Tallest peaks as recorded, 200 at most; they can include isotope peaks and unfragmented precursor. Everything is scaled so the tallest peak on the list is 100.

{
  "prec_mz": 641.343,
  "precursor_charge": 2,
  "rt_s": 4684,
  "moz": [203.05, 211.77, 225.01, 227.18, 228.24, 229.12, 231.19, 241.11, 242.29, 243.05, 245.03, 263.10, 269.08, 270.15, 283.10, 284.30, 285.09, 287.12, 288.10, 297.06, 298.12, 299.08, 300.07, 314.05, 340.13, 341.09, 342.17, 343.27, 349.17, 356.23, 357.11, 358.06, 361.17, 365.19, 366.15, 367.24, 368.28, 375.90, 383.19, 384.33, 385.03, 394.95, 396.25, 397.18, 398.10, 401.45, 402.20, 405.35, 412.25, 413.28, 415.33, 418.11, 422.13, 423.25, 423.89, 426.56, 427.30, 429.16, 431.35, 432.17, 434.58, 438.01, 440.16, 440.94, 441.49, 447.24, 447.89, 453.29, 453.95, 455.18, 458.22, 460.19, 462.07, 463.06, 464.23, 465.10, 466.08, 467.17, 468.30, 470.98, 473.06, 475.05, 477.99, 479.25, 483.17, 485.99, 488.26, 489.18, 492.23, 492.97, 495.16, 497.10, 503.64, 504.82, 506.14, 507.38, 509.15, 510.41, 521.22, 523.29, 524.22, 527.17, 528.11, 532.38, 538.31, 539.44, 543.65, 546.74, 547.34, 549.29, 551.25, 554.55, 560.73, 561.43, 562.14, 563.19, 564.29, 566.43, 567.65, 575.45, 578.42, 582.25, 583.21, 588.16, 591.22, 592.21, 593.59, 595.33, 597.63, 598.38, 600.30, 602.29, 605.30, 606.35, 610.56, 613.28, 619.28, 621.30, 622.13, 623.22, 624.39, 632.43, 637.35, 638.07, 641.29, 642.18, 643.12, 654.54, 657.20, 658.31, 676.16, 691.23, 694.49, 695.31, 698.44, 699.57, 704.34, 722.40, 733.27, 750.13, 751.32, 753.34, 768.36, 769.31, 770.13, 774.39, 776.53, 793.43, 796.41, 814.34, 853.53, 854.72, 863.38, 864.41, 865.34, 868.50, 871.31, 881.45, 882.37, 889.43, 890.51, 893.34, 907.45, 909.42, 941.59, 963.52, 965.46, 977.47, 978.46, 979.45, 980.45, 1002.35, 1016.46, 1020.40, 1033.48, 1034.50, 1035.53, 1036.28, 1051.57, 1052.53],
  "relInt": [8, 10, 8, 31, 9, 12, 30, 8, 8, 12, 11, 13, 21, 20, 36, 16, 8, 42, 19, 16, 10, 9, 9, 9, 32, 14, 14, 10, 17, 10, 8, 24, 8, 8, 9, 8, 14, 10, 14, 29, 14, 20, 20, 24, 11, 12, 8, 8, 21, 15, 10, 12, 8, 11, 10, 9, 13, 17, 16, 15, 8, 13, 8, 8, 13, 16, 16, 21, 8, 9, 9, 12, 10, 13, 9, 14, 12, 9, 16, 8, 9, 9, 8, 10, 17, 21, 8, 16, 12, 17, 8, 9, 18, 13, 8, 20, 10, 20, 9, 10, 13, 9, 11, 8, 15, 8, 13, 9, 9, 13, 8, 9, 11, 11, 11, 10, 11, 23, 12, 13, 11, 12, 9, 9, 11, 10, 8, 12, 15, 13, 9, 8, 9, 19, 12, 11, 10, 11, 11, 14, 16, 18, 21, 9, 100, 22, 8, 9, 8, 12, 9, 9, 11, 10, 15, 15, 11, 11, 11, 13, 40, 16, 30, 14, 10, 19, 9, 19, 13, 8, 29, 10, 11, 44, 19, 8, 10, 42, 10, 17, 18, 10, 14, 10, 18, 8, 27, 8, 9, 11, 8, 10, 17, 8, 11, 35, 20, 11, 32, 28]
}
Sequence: DGNAAGPGQILGVL (0.99)
Mods: none
Formula: C55H92N16O19
Calculated mass: 1280.6725 Da
Intensity explained: 15%
Cleavages seen: 7 of 13
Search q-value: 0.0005
Neutral mass: 1280.671 Da
Order not shown by the fragments: D1-N3, G6-P7, G8-Q9, L11-G12, V13-L14
Peak annotations:
| m/z | ion |
|---|---|
| 231.19 | y2+ |
| 699.57 | y7+ |
| 853.53 | y9+ |
| 287.12 | b3+ |
| 358.06 | b4+ |
| 429.16 | b5+ |
| 768.36 | b9+ |
| 881.45 | b10+ |
| 1051.57 | b12+ |
| 624.39 | y6-H2O+ |
| 269.08 | b3-H2O+ |
| 340.13 | b4-H2O+ |
| 863.38 | b10-H2O+ |
| 977.47 | b11-NH3+ |
| 1033.48 | b12-H2O+ |
| 458.22 | a6+ |
| 632.43 | precursor-H2O++ |
| 769.31 | b9+ isotope |
| 854.72 | y9+ isotope |
| 882.37 | b10+ isotope |

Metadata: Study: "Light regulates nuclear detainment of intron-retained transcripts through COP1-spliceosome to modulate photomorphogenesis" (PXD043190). Species of origin: Arabidopsis thaliana. Experimental condition: genotype: DCS5 overexpression (YFP tag); treatment: immunoprecipitation bait DCS5 (YFP tag). Protease: trypsin. Note that the data were acquired on Orbitrap Fusion with HCD fragmentation. Fragment masses are of low resolution, good to about 0.5 m/z.